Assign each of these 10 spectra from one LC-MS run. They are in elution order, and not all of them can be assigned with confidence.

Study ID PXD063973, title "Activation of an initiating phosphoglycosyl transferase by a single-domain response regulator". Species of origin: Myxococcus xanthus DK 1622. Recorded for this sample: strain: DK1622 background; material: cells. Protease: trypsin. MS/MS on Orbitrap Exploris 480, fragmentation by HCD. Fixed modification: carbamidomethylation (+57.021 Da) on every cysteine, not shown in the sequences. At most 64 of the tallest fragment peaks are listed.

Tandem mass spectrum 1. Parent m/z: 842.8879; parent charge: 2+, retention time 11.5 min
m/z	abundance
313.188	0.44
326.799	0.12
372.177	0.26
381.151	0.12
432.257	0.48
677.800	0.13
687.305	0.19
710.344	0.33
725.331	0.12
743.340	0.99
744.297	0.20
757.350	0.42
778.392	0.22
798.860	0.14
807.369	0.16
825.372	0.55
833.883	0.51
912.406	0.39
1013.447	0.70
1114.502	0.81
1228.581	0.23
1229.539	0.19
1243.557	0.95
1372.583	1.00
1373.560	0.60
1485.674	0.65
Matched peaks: no assignments
Best candidate: no confident match

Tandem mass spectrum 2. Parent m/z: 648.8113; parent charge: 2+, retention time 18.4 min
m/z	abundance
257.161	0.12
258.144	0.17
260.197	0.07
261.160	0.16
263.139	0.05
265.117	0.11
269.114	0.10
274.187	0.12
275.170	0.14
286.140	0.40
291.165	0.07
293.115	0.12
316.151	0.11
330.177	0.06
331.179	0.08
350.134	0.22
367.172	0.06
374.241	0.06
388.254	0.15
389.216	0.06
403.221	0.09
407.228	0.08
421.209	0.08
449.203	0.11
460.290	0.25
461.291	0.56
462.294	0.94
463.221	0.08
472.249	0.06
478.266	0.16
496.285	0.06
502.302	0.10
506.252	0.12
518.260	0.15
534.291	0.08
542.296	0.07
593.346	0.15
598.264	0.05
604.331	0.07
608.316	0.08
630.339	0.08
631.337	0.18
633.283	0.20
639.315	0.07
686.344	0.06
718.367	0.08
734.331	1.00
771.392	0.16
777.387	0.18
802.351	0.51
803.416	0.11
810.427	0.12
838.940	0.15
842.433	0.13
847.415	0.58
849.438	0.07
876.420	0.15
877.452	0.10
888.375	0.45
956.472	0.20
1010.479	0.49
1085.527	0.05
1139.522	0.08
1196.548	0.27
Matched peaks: 257.16 is y2-NH3, 258.14 is a3, 274.19 is y2, 286.14 is b3, 350.13 is int GEY, 421.21 is a4, 449.20 is b4, 463.22 is int GEYL, 518.26 is y4, 633.28 is y5, 734.33 is y6, 847.42 is y7, 1010.48 is y8, 1139.52 is y9, 1196.55 is y10
Best candidate: VGEYLTDDEVR picked at isotope +1, 99%
Modifications: none | Monoisotopic mass: 1294.6041 Da | Share of listed intensity explained: 36% | Backbone bonds with an ion: 8 of 10 | Residues whose order the peaks leave open: D8-E9, V10-R11

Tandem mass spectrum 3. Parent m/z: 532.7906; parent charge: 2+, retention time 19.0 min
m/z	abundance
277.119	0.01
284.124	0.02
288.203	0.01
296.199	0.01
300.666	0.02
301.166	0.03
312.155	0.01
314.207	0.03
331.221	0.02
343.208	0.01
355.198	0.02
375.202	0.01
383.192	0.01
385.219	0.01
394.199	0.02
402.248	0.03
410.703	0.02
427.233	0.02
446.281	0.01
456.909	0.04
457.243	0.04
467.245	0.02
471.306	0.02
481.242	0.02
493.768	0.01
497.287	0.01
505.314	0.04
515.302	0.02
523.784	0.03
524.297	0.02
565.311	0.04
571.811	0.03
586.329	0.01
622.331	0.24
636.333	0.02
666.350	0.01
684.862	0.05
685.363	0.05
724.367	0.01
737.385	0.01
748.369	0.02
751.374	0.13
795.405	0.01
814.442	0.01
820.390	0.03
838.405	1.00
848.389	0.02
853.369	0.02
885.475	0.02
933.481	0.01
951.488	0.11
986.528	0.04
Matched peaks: 288.20 is y2, 296.20 is b3-H2O, 314.21 is b3, 385.22 is y3-NH3, 402.25 is y3, 410.70 is y7-H2O++, 467.25 is y8-H2O++, 523.78 is p-H2O++, 565.31 is y4, 622.33 is y5, 751.37 is y6, 820.39 is y7-H2O, 838.41 is y7, 933.48 is y8-H2O, 951.49 is y8
Best candidate: LLSEGYNIR, 99%
Modifications: none | Monoisotopic mass: 1063.5662 Da | Share of listed intensity explained: 68% | Backbone bonds with an ion: 7 of 8 | Residues whose order the peaks leave open: I8-R9

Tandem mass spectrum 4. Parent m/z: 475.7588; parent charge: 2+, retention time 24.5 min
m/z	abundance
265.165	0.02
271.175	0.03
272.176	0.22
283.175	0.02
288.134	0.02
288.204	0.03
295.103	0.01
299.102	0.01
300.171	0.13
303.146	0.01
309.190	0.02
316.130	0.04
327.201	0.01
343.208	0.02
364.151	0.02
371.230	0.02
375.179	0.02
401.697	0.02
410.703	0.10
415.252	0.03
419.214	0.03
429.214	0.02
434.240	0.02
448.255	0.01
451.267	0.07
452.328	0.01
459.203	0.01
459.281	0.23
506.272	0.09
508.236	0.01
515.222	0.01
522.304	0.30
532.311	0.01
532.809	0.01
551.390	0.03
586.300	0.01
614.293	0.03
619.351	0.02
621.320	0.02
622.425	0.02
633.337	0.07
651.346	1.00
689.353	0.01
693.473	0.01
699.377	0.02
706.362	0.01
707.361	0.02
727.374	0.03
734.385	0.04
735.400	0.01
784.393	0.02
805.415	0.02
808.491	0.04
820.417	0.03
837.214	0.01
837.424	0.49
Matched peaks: 271.18 is y2-NH3, 272.18 is a2, 288.13 is int WE-CO, 288.20 is y2, 300.17 is b2, 316.13 is int WE, 364.15 is int EAY, 410.70 is y6-NH3++, 419.21 is y6++, 429.21 is b3, 434.24 is y3-NH3, 451.27 is y3, 522.30 is y4, 633.34 is y5-H2O, 651.35 is y5, 837.42 is y6
Best candidate: IWEAYLR, 99%
Modifications: none | Monoisotopic mass: 949.5022 Da | Share of listed intensity explained: 72% | Backbone bonds with an ion: 5 of 6 | Residues whose order the peaks leave open: L6-R7

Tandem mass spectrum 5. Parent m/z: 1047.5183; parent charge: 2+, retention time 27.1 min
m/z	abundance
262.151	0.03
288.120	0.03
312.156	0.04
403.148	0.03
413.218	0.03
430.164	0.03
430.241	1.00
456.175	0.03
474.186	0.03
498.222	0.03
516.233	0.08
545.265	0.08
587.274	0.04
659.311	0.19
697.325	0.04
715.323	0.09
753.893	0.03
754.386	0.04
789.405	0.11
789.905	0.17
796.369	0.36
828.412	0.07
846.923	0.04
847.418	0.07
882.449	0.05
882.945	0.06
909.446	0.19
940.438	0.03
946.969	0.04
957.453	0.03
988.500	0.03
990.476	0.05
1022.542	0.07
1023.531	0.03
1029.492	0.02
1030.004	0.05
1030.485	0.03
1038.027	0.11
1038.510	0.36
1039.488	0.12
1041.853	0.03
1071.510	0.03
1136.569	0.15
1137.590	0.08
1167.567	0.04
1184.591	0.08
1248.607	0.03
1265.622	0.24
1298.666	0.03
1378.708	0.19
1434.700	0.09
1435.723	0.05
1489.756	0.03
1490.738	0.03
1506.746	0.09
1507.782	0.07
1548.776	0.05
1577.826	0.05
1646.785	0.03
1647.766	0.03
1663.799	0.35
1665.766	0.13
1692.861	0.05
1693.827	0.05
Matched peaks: 262.15 is y2, 288.12 is int SEA, 312.16 is b3-H2O, 403.15 is int SEAD, 413.22 is y4-NH3, 430.24 is y4, 498.22 is b5-H2O, 516.23 is b5, 545.27 is y5, 587.27 is b6, 659.31 is y6, 697.33 is b7-H2O, 715.32 is b7, 753.89 is y13++, 789.41 is y14++, 789.91 is y14++ iso1, 796.37 is y7, 828.41 is b8, 846.92 is y15++, 847.42 is y15++ iso1, 882.45 is y16++, 882.95 is y16++ iso1, 909.45 is y8, 940.44 is b9-NH3, 946.97 is y17++, 957.45 is b9, 990.48 is y18++, 1022.54 is y9, 1038.03 is p-H2O++, 1038.51 is p-NH3++, 1071.51 is b10, 1136.57 is y10, 1167.57 is b11-NH3, 1184.59 is b11, 1248.61 is y11-NH3, 1265.62 is y11, 1378.71 is y12, 1434.70 is b13, 1489.76 is y13-NH3, 1506.75 is y13, 1548.78 is b14, 1577.83 is y14, 1646.79 is b15-NH3, 1663.80 is b15, 1692.86 is y15
Best candidate: LSEADAQIENLLHNDPASR picked at isotope +1, 99%
Modifications: none | Monoisotopic mass: 2092.0185 Da | Share of listed intensity explained: 85% | Backbone bonds with an ion: 16 of 18 | Residues whose order the peaks leave open: P16-A17, S18-R19

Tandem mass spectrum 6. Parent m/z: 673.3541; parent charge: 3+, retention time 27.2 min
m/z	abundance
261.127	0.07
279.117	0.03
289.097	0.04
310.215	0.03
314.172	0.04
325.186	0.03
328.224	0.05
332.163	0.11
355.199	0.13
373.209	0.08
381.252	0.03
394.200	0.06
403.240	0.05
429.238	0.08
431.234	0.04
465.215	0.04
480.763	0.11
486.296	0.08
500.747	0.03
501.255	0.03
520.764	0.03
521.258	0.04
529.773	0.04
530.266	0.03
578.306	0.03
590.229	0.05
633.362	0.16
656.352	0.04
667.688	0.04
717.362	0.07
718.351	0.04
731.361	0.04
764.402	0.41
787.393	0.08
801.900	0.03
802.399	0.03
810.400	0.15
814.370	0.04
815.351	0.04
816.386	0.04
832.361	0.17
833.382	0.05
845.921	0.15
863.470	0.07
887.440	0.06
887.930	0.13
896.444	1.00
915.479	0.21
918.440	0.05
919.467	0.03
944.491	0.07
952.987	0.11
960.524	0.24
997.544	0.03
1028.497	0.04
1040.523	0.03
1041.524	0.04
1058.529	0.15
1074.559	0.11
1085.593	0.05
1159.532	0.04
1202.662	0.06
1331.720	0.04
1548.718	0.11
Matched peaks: 279.12 is int MF, 289.10 is int CQ, 310.22 is b3-H2O, 328.22 is b3, 355.20 is y3-H2O, 373.21 is y3, 381.25 is b4-H2O, 480.76 is y8++, 486.30 is y4, 520.76 is b9-H2O++, 521.26 is b9-NH3++, 529.77 is b9++, 633.36 is y5, 667.69 is p-NH3+++, 717.36 is int PVMFLE, 764.40 is y6, 810.40 is y13++, 816.39 is b7, 845.92 is y14++, 863.47 is y7, 887.44 is y15-H2O++, 896.44 is y15++, 944.49 is b8, 952.99 is y16++, 960.52 is y8, 1040.52 is b9-H2O, 1041.52 is b9-H2O iso1, 1058.53 is b9, 1074.56 is y9, 1202.66 is y10, 1331.72 is y11
Best candidate: LITACQEKNPVMFLEPK, 99%
Modifications: only the fixed ones | Monoisotopic mass: 2017.0377 Da | Share of listed intensity explained: 65% | Backbone bonds with an ion: 13 of 16 | Residues whose order the peaks leave open: C5-Q6, E15-K17

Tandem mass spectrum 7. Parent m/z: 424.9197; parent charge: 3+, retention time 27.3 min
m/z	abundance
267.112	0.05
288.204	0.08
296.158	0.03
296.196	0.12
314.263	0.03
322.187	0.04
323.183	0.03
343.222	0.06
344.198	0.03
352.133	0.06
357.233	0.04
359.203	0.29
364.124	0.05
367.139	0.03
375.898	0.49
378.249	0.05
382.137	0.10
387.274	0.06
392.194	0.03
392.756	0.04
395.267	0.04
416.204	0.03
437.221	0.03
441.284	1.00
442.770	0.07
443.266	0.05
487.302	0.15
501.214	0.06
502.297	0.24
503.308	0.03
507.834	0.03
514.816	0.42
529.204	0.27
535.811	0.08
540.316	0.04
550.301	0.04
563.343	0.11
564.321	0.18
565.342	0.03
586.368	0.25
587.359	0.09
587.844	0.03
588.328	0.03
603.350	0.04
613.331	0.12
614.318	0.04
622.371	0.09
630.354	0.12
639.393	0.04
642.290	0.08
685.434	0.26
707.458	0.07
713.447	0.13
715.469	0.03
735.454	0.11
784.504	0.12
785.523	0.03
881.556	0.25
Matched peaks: 296.20 is int PVV, 343.22 is y6++, 344.20 is int FPV, 359.20 is y3, 375.90 is y10+++, 392.19 is b3, 392.76 is y7++, 395.27 is int PVVV, 441.28 is y8++, 443.27 is int FPVV, 487.30 is y4, 514.82 is y9++, 540.32 is int PFPVV, 563.34 is y10++, 586.37 is y5, 685.43 is y6, 784.50 is y7, 881.56 is y8
Best candidate: FPFPVVVKPSR, 99%
Modifications: none | Monoisotopic mass: 1271.7390 Da | Share of listed intensity explained: 58% | Backbone bonds with an ion: 8 of 10 | Residues whose order the peaks leave open: P9-R11

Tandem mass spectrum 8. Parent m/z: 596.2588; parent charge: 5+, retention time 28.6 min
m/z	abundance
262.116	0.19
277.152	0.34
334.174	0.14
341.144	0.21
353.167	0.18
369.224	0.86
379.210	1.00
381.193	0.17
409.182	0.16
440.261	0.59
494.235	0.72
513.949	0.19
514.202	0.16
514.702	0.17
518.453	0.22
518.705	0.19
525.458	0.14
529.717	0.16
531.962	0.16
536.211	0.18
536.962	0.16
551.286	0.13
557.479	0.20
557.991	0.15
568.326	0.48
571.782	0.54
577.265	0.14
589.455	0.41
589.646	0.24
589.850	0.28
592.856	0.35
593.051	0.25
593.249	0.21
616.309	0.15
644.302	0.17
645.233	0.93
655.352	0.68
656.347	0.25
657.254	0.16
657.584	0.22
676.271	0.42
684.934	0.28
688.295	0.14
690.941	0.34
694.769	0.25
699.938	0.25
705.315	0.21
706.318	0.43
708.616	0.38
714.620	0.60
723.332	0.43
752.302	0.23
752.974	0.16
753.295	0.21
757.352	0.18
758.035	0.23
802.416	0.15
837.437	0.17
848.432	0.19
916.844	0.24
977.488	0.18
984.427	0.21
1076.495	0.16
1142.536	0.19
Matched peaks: 262.12 is b3, 353.17 is y6-H2O++, 379.21 is y3, 381.19 is a4, 409.18 is b4, 494.24 is y4, 577.27 is y5-H2O, 592.86 is p-NH3^5, 593.05 is p-NH3^5 iso1, 593.25 is p-NH3^5 iso2, 657.25 is b18+++, 657.58 is b18+++ iso1, 690.94 is b19+++, 705.32 is y6-H2O, 706.32 is y6-NH3, 714.62 is b20+++, 723.33 is y6, 752.30 is b21+++, 752.97 is y20+++, 916.84 is b17++
Best candidate: GFGFIAQDDGGADVFCHHTAIQTDGFR with a calcium ion in place of two protons (+37.947 Da); the site is not settled, 40%

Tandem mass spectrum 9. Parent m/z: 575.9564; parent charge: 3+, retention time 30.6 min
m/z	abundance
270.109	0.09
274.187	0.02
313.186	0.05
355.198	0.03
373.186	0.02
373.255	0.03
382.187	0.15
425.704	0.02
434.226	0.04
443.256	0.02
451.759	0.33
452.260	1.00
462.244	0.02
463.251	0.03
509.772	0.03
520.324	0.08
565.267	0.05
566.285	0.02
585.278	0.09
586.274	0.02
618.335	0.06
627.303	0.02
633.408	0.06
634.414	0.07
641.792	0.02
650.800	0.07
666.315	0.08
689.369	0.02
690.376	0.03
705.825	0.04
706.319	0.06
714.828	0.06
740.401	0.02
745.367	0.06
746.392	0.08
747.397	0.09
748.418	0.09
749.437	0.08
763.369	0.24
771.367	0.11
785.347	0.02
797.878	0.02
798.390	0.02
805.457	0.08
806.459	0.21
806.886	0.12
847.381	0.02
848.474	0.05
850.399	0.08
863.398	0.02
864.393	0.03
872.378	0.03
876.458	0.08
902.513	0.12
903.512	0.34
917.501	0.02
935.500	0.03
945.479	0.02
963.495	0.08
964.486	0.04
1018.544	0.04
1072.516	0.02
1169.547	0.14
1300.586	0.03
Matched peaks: no assignments
Best candidate: none found

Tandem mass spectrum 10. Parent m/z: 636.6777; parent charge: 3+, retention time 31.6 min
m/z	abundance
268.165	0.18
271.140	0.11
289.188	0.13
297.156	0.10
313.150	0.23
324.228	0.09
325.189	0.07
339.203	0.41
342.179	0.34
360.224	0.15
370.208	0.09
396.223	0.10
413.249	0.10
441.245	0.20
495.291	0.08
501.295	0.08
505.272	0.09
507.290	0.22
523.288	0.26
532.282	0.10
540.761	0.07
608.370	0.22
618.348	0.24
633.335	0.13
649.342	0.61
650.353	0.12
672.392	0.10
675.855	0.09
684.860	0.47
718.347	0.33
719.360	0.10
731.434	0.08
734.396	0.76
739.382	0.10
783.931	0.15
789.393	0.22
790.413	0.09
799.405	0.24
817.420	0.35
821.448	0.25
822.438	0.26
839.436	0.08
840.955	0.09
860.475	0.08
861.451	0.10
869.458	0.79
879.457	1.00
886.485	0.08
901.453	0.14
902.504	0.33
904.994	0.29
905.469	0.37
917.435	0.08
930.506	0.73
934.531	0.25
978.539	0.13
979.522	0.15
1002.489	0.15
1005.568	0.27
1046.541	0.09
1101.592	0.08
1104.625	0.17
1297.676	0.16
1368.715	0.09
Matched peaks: no assignments
Best candidate: not identified